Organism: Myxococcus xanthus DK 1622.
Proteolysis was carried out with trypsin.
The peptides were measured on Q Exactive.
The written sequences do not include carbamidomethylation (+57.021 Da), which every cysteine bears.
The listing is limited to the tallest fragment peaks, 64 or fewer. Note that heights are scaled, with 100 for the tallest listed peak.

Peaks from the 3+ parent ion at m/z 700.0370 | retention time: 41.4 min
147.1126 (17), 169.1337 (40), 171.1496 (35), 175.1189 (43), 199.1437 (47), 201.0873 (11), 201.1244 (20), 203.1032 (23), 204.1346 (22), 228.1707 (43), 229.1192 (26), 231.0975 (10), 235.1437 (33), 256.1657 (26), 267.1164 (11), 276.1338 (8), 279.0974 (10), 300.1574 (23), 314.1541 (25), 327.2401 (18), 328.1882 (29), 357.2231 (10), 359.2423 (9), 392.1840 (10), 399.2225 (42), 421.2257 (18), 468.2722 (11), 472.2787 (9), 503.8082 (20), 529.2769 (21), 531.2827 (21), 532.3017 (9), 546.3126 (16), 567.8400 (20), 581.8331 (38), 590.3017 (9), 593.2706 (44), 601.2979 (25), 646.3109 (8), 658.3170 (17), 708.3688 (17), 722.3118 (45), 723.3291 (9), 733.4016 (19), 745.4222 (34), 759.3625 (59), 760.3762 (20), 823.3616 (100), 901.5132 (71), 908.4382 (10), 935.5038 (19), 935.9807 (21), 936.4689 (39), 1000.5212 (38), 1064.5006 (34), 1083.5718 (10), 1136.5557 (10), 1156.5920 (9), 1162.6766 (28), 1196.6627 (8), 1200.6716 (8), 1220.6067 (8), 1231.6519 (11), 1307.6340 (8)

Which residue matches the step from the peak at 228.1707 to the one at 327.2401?
Spacing 99.0694 -> valine (V), residue mass 99.0684.

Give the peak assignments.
[(175.1189, "y1"), (421.2257, "y3"), (593.2706, "y5"), (722.3118, "y6"), (823.3616, "y7"), (1064.5006, "y10"), (1220.6067, "y12"), (1307.6340, "y13"), (935.9807, "y18++"), (228.1707, "b2"), (327.2401, "b3"), (468.2722, "b9++"), (546.3126, "b11++"), (1162.6766, "b12"), (581.8331, "b12++"), (357.2231, "y3-CH4SO"), (529.2769, "y5-CH4SO"), (658.3170, "y6-CH4SO"), (759.3625, "y7-CH4SO"), (1156.5920, "y12-CH4SO"), (328.1882, "int(VEV)")]

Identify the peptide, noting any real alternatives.
VKVEVVHSGVGAITEGDVM(+15.99)R - confident, 99%

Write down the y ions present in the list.
y1, y3, y5, y6, y7, y10, y12, y13 and y18.